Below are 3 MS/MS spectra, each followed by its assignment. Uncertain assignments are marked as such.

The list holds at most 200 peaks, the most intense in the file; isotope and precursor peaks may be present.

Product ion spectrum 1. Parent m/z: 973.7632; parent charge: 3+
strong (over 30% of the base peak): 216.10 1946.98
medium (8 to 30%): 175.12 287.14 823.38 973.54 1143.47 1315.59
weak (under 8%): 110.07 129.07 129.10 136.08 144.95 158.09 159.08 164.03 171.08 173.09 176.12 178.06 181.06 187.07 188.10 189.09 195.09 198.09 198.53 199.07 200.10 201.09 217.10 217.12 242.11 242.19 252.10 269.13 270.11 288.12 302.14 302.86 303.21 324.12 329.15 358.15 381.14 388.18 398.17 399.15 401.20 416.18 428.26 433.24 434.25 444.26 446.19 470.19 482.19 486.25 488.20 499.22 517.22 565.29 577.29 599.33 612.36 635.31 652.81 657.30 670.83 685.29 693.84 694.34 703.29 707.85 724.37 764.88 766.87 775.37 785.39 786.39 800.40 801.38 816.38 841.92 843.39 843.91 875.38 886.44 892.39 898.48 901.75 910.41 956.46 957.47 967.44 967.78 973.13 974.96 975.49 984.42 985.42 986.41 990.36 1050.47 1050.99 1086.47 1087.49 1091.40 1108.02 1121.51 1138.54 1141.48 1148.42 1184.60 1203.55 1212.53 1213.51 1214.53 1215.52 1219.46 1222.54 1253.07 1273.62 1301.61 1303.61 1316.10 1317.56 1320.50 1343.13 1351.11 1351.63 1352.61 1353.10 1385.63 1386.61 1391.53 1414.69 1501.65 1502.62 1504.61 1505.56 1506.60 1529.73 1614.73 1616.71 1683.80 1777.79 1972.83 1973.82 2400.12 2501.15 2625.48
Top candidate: SQAETGEIKGHYLNATAGTC(triox)EEM(ox)MKR
Confidence: 80%
Other candidates: SQAETGEIKGHYLNATAGTC(triox)EEMM(ox)KR, probability 5%; none of these, probability 15%
Fragment assignments, assuming the first:
- 175.12: y1 +R
- 303.21: y2 +K
- 434.25: y3 +M
- 990.36: y7
- 1091.40: y8 +T
- 1219.46: y10 +AG
- 1320.50: y11 +T
- 1352.61: y24^2+
- 216.10: b2 +SQ
- 287.14: b3 +A
- 416.18: b4 +E
- 517.22: b5 +T
- 703.29: b7 +GE
- 816.38: b8 +I
- 1138.54: b11 +KGH
- 1301.61: b12 +Y
- 1414.69: b13 +L
- 707.85: b13^2+
- 764.88: b14^2+ +N
- 800.40: b15^2+ +A
- 886.44: b17^2+ +TA
- 158.09: y1-NH3
- 775.37: y6-CH4SO
- 198.09: b2-H2O
- 199.07: b2-NH3
- 269.13: b3-H2O
- 270.11: b3-NH3
- 398.17: b4-H2O
- 399.15: b4-NH3
- 499.22: b5-H2O
- 685.29: b7-H2O
- 1121.51: b11-NH3
- 1683.80: b16-NH3
- 841.92: b16-H2O^2+
- 956.46: b19-H2O^2+
- 188.10: a2
- 388.18: a4
- 1273.62: a12
- 288.12: int. ETG
- 302.14: int. AET
- 329.15: int. QAE
- 358.15: int. GHY
- 401.20: int. TGEI
- 486.25: int. KGHY
- 110.07: imm(H)
- 136.08: imm(Y)
- 176.12: y1 isotope
- 217.10: b2 isotope

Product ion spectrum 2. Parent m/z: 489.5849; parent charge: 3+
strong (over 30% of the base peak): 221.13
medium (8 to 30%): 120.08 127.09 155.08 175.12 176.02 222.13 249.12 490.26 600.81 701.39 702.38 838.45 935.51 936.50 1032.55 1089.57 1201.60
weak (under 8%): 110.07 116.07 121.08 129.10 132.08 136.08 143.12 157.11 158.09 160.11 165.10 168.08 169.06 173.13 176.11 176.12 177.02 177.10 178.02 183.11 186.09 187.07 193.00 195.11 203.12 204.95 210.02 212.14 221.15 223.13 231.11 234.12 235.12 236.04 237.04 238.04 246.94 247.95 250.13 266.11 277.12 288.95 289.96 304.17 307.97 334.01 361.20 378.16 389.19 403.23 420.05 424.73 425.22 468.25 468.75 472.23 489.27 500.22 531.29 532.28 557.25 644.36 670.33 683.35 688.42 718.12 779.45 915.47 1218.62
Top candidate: TFQ(deam)GPPHGIQVER
Confidence: 98%
Other candidates: none found
Modified residues: deamidation on Q3
Fragment assignments:
- 175.12: y1 +R
- 403.23: y3 +VE
- 531.29: y4 +Q
- 644.36: y5 +I
- 701.39: y6 +G
- 838.45: y7 +H
- 935.51: y8 +P
- 468.25: y8^2+
- 1032.55: y9 +P
- 1089.57: y10 +G
- 1218.62: y11 +Q(deam)
- 683.35: y12^2+ +F
- 249.12: b2 +TF
- 378.16: b3 +Q(deam)
- 157.11: y1-H2O
- 158.09: y1-NH3
- 1201.60: y11-NH3
- 600.81: y11-H2O^2+
- 231.11: b2-H2O
- 221.13: a2
- 127.09: int. GP-CO
- 155.08: int. GP
- 187.07: int. Q(deam)G
- 195.11: int. PP
- 235.12: int. PH
- 277.12: int. FQ(deam)
- 389.19: int. GPPH
- 110.07: imm(H)
- 120.08: imm(F)
- 121.08: imm(F) isotope
- 176.12: y1 isotope
- 222.13: a2 isotope
- 223.13: a2 2nd isotope
- 250.13: b2 isotope

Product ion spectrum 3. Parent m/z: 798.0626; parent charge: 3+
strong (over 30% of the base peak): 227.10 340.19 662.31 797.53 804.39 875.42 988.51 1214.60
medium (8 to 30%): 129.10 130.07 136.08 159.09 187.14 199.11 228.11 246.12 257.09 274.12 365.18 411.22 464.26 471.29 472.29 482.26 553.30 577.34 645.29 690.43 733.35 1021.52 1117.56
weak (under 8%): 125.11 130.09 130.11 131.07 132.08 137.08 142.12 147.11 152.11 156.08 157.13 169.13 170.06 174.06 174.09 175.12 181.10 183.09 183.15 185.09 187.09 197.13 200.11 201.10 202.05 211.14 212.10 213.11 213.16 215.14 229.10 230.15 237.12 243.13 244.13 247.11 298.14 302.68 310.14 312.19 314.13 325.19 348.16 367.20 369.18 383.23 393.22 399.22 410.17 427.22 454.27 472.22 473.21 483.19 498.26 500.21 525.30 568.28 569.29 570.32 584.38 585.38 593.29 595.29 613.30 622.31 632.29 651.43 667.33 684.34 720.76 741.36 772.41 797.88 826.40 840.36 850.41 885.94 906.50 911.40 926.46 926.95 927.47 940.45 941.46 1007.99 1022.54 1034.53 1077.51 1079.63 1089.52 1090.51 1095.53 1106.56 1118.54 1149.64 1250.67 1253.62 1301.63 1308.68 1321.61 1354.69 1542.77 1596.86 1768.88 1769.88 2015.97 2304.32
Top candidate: LTYYT(-h2o)PEYETKDTDILAAFR
Confidence: 35%
Other candidates: none of these, probability 65%
Fragment assignments:
- 175.12: y1 +R
- 393.22: y3 +AF
- 464.26: y4 +A
- 577.34: y5 +L
- 690.43: y6 +I
- 906.50: y8 +TD
- 1021.52: y9 +D
- 1149.64: y10 +K
- 1250.67: y11 +T
- 1542.77: y13 +YE
- 1768.88: y15 +PE
- 926.46: y16^2+ +T(-h2o)
- 1007.99: y17^2+ +Y
- 1089.52: y18^2+ +Y
- 215.14: b2 +LT
- 850.41: b7
- 197.13: b2-H2O
- 187.14: a2
- 136.08: imm(Y)
- 137.08: imm(Y) isotope
- 926.95: y16^2+ isotope
- 1769.88: y15 isotope

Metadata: Sample species: Brachypodium distachyon. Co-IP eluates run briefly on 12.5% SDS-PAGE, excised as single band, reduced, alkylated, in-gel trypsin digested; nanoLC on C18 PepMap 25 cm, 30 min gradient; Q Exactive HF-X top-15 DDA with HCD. The peptides come from proteins digested with trypsin. Fragment peaks have been charge-reduced to 1+ wherever their charge could be determined.